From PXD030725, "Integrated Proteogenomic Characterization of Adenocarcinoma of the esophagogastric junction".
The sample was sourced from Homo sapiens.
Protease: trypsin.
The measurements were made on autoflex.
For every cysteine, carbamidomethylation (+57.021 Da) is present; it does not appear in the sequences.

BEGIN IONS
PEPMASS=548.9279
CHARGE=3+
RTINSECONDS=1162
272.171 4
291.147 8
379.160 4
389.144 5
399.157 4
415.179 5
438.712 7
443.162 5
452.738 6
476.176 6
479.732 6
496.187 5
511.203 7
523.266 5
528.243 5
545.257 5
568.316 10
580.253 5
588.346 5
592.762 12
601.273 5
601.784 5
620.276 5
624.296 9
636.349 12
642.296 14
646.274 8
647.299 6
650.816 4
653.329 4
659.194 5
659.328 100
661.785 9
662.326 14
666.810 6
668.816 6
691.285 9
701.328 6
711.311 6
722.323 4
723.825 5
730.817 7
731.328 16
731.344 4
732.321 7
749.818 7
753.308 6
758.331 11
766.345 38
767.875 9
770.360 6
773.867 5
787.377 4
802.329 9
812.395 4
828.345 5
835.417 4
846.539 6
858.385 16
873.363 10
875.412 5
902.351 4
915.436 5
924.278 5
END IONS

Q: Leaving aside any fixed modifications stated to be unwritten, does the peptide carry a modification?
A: The answer is no.

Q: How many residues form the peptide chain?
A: It has 13 residues.

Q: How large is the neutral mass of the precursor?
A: Multiplying (m/z − 1.00728) by 3 gives a neutral mass of 1643.762 Da.

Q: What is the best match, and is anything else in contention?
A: LACVHNYQPCVQR
Probability correct: 0.99

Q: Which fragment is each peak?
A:
- 291.15: b5(2+)
- 511.20: internal CVHN
- 545.26: y4-NH3
- 592.76: y9-NH3(2+)
- 601.27: y9(2+)
- 642.30: y5-NH3
- 650.82: y10(2+)
- 659.33: y5
- 722.32: y11-NH3(2+)
- 730.82: y11(2+)
- 766.35: y12(2+)
- 770.36: y6-NH3
- 787.38: y6
- 858.39: b7

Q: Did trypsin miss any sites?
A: Missed cleavages: none.

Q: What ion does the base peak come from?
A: It is y5 at m/z 659.328: the last 5 residues (PCVQR), charge 1+.

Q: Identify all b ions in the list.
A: b5 and b7.

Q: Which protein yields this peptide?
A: Endoplasmic reticulum aminopeptidase 1 (ERAP1, Q9NZ08), residues 734 to 746.